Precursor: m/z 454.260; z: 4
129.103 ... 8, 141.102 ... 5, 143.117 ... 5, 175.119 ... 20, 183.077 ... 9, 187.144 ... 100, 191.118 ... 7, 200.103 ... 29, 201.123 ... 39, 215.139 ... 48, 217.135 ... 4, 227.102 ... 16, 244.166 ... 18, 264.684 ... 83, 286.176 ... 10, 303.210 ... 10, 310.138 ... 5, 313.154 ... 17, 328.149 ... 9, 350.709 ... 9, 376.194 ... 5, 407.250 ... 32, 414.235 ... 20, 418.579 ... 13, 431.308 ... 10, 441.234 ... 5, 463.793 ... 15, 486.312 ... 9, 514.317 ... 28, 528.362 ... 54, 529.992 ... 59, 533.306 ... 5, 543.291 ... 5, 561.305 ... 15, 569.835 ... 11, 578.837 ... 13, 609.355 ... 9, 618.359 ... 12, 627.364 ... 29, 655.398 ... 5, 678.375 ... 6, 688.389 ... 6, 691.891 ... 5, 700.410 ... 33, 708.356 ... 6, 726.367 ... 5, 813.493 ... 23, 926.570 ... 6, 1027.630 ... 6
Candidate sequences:
  TLAQFPETLLGDPKKR 0.99
PTMs: none; Elemental formula: C82H136N22O24; Bond coverage: 13 of 15; Organism: Mus musculus; Neutral mass: 1813.011 Da
Ion assignments: 187.144 is a2, 264.684 is y4++, 528.362 is y4, 215.139 is b2, 700.410 is y6, 407.250 is y7++, 200.103 is internal-AQ, 627.364 is y11++, 514.317 is y9++, 813.493 is y7, 175.119 is y1, 414.235 is b4, 227.102 is internal-PE, 463.793 is y8++, 561.305 is b5, 418.579 is y11+++, 578.837 is y10++, 618.359 is y11-H2O++, 569.835 is y10-H2O++, 286.176 is b3, 303.210 is y2, 431.308 is y3, 328.149 is internal-PET, 350.709 is y6++, 926.570 is y8, 1027.630 is y9, 310.138 is internal-PET-H2O, 441.234 is internal-PETL, 533.306 is a5, 543.291 is b5-H2O, 691.891 is y12-H2O++

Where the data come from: Derived from Mus musculus. Recorded for this sample: material: brain. Digestion of the proteins employed trypsin. Instrument | Q Exactive.